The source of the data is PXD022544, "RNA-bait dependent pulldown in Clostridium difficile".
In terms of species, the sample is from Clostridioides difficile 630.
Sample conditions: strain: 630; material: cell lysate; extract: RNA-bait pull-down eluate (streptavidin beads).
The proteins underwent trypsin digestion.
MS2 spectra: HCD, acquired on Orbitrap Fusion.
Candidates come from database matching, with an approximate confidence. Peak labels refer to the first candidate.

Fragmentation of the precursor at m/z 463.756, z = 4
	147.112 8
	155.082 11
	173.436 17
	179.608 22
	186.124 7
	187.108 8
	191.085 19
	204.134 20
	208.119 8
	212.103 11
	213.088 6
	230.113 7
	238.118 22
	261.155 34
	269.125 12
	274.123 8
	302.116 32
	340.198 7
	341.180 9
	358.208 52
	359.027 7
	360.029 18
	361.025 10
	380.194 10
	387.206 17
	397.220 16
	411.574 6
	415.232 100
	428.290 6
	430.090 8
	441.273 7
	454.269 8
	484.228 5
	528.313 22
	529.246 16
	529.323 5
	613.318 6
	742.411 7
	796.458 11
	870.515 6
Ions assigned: 147.112 -> y1, 155.082 -> int. GP, 179.608 -> y4^2, 186.124 -> y2-18, 187.108 -> y2-17, 204.134 -> y2, 208.119 -> y5^2, 212.103 -> int. NP, 213.088 -> int. PD, 238.118 -> b2-64, 261.155 -> y3, 269.125 -> int. GPGG, 274.123 -> a2, 302.116 -> b2, 340.198 -> y4-18, 341.180 -> y4-17, 358.208 -> y4, 387.206 -> a3, 415.232 -> y5, 454.269 -> int. PDKI, 528.313 -> y6, 529.246 -> b4, 613.318 -> b10^2, 742.411 -> y8, 870.515 -> y9
Assignment: (+26)-M(ox)QINPDKIKDVIGPGGK
How sure: probable, 90%
PTMs: an acetaldehyde adduct on the N-terminus and oxidation on M1; Explained intensity: 75%; Bond coverage: 11 of 16; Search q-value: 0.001; Neutral mass: 1850.995 Da